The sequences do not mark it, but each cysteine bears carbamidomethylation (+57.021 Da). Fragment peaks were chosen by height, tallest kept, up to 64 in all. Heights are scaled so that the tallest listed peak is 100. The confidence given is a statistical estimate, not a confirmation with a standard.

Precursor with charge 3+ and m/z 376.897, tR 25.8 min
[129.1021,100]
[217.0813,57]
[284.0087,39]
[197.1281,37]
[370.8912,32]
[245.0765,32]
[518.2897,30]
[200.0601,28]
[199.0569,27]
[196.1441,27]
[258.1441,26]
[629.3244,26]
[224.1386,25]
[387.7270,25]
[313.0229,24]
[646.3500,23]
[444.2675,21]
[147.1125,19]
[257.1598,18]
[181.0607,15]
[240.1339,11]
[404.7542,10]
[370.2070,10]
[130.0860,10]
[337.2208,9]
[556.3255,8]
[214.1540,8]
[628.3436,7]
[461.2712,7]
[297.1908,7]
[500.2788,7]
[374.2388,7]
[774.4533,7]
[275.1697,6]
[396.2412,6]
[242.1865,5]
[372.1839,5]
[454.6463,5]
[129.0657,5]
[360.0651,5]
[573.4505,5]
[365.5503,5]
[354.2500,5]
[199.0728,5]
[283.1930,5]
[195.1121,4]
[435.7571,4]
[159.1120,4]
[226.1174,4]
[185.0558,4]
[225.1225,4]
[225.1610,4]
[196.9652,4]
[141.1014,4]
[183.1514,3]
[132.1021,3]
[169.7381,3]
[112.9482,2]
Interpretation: QLLKQGSVQK (high, 99%)
Elemental formula: C49H89N15O15 | Calculated mass: 1127.6663 Da | Explained intensity: 50% | Protein: DnaJ homolog subfamily B member 11 (DNAJB11, Q9UBS4) | Observed mass: 1127.669 Da | Order not fixed by the main ion series: Q1-L2
Peak labels: 129.10 (y1-H2O); 130.09 (y1-NH3); 147.11 (y1); 214.15 (a2); 224.14 (b2-H2O); 225.12 (b2-NH3); 257.16 (y2-H2O); 258.14 (y2-NH3); 275.17 (y2); 297.19 (b5-H2O++); 337.22 (b3-H2O); 370.89 (precursor-H2O+++); 372.18 (int(QGSV)); 374.24 (y3); 387.73 (y7++); 435.76 (y8-NH3++); 444.27 (y8++); 461.27 (y4); 500.28 (y5-H2O); 518.29 (y5); 628.34 (y6-H2O); 629.32 (y6-NH3); 646.35 (y6)

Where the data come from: Sample origin: Homo sapiens. Digestion protease: trypsin. Tandem mass spectra were obtained by HCD.